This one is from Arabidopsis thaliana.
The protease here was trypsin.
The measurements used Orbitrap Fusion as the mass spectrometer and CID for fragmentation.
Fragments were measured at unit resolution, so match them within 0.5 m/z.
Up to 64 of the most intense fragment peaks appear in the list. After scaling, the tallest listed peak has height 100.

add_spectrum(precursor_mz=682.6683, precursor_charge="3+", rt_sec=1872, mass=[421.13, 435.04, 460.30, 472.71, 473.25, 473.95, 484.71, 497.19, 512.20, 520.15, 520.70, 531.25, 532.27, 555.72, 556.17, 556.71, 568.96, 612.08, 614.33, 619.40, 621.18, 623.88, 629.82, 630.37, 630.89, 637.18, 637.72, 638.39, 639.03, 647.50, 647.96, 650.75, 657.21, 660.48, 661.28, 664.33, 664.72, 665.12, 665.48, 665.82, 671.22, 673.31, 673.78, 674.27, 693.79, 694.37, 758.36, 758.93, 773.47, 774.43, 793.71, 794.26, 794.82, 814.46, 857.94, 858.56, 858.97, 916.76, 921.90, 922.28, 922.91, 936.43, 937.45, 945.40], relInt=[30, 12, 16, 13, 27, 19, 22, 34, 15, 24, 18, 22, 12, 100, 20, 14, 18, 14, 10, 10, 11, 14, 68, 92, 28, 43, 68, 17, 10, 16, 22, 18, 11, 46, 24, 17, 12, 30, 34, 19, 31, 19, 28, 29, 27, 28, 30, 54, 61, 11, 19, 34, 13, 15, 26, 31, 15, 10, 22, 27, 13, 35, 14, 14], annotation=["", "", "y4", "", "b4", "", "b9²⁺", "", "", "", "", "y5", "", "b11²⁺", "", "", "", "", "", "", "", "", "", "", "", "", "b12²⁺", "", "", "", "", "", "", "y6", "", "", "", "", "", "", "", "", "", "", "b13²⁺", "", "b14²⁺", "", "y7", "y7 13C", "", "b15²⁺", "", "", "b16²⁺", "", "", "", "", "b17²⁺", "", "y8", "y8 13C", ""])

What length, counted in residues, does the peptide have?
It contains 19 residues.

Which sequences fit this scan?
TNEKHSEAAAAYIEAQQGK, probability 99%

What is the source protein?
Transcriptional corepressor LEUNIG_HOMOLOG (LUH, O48847), residues 67 to 85; it is shared, with other genes numbering 3.